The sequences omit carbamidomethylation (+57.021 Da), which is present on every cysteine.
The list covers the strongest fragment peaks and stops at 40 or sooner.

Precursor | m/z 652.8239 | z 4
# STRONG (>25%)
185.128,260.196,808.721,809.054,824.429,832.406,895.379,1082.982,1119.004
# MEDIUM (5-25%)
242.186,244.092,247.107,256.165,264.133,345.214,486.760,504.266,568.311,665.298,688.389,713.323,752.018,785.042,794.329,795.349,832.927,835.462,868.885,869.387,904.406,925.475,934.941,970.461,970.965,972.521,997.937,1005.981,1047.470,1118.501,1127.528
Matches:
#1 IAAVDQAAHQMIEEEHFAIEDIK	high
PTMs: none
Chemical formula: C114H178N30O38S
Mass error: +1.0 ppm
Backbone bonds with an ion: 12 of 22
Organism: Nezara viridula
Stretches of unproven order: D5-Q6, H9-E15, A18-I19, E20-D21, I22-K23
Peaks accounted for: b2 = 185.128 | y2-H2O = 242.186 | internal DQ = 244.092 | b3 = 256.165 | y2 = 260.196 | y8(2+) = 486.760 | y4 = 504.266 | y6 = 688.389 | y19(3+) = 752.018 | y20(3+) = 785.042 | y21(3+) = 808.721 | y21(3+) iso1 = 809.054 | y22(3+) = 832.406 | y7 = 835.462 | y15(2+) = 934.941 | y16(2+) = 970.461 | y16(2+) iso1 = 970.965 | y8 = 972.521 | y17(2+) = 1005.981 | y19-NH3(2+) = 1119.004 | y19(2+) = 1127.528

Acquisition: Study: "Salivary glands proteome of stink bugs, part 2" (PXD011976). Sample origin: Nezara viridula. Salivary gland proteomes of two phytophagous stink bugs, the invasive brown marmorated stink bug and the native southern green stink bug, were characterised by LC-MS/MS to compare salivary protein functions relevant to plant-insect interactions. This part of the dataset holds the southern green stink bug sample. The digest was prepared with trypsin. MS/MS acquired on Q Exactive Plus.